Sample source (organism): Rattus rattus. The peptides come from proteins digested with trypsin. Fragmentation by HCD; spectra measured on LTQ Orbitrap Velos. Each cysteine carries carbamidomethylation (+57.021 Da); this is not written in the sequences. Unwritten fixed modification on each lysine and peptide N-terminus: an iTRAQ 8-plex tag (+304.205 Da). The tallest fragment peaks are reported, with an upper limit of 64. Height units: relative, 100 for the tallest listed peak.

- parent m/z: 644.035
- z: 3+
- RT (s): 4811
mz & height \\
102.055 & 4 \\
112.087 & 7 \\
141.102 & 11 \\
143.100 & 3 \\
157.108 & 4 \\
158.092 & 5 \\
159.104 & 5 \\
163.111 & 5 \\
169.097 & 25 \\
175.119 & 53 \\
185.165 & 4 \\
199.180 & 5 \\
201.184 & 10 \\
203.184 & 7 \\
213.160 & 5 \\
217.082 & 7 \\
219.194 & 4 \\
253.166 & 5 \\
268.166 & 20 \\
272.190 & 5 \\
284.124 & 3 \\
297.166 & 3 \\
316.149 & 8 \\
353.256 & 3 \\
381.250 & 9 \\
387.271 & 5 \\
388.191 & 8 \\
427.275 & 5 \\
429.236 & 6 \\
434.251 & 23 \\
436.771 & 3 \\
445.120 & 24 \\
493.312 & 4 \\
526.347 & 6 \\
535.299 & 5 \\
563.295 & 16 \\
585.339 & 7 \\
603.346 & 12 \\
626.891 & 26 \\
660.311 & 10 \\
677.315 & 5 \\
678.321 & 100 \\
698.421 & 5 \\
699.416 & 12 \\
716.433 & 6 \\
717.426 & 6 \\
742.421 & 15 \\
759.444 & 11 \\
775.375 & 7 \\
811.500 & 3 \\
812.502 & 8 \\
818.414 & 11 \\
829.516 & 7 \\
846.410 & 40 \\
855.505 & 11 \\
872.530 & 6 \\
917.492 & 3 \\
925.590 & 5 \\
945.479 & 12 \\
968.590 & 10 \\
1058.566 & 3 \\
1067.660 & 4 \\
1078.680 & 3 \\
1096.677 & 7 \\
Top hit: EEDPAVLISEVLRR (99%)
Formula: C77[13C]7H144N23[15N]O27; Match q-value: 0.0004; Observed mass: 1929.083 Da
Fragment ions:
| m/z | ion |
|---|---|
| 175.12 | y1 |
| 272.19 | y4++ |
| 759.44 | y6 |
| 872.53 | y7 |
| 436.77 | y7++ |
| 493.31 | y8++ |
| 626.89 | y11++ |
| 434.25 | b1 |
| 563.30 | b2 |
| 678.32 | b3 |
| 775.38 | b4 |
| 846.41 | b5 |
| 945.48 | b6 |
| 1058.57 | b7 |
| 157.11 | y1-H2O |
| 158.09 | y1-NH3 |
| 427.28 | y3-NH3 |
| 526.35 | y4-NH3 |
| 742.42 | y6-NH3 |
| 855.51 | y7-NH3 |
| 968.59 | y8-NH3 |
| 1067.66 | y9-NH3 |
| 660.31 | b3-H2O |
| 535.30 | a2 |
| 818.41 | a5 |
| 917.49 | a6 |
| 141.10 | internal-PA-CO |
| 169.10 | internal-PA |
| 185.17 | internal-VL-CO |
| 213.16 | internal-VL |
| 217.08 | internal-SE |
| 268.17 | internal-PAV |
| 284.12 | internal-DPA |
| 316.15 | internal-SEV |
| 381.25 | internal-PAVL |
| 429.24 | internal-ISEV |
| 102.06 | imm(E) |
| 112.09 | imm(R-NH3) |